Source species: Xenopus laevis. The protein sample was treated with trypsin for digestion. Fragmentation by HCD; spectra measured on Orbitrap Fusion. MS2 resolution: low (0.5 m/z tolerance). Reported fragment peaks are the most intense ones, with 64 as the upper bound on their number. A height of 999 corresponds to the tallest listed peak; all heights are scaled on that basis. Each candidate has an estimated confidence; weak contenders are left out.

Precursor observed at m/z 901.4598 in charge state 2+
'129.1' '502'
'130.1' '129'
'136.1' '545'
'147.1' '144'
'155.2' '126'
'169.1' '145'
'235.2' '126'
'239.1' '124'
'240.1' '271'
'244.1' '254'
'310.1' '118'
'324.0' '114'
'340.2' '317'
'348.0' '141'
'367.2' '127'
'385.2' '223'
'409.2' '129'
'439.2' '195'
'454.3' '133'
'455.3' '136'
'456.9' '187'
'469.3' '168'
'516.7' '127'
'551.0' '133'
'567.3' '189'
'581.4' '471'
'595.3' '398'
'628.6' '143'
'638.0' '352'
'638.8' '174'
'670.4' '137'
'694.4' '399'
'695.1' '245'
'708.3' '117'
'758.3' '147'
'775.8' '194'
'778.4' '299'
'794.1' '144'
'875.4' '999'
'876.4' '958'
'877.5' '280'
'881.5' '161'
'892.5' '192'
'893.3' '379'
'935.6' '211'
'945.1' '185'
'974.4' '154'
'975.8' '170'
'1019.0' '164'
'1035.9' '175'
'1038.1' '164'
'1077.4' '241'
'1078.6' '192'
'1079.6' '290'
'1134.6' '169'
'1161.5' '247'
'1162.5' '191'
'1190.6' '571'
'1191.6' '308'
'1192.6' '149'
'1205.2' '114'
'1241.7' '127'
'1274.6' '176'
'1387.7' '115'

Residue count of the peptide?
15 residues.

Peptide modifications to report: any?
No, nothing to report.

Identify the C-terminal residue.
Lysine, K.

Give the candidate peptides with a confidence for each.
* QQQNIICVPPELYEK: confident

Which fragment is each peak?
  129.1 y1-H2O+
  136.1 imm(Y)
  147.1 y1+
  239.1 b2-H2O+
  240.1 b2-NH3+
  367.2 b3-H2O+
  385.2 b3+
  439.2 y3+
  595.3 b5-NH3+
  708.3 b6-NH3+
  778.4 y6+
  875.4 y7+
  892.5 p-H2O++
  893.3 p-NH3++
  974.4 y8+
  1077.4 y9+
  1190.6 y10+
  1191.6 y10+ 13C

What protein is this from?
acetyl-CoA carboxylase (LOC108715603, A0A1L8HZX3), residues 377 to 391.

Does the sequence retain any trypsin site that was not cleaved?
No site was missed.

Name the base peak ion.
m/z 875.4 = y7+; the last 7 residues (PPELYEK), charge 1+.

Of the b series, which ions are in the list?
b3.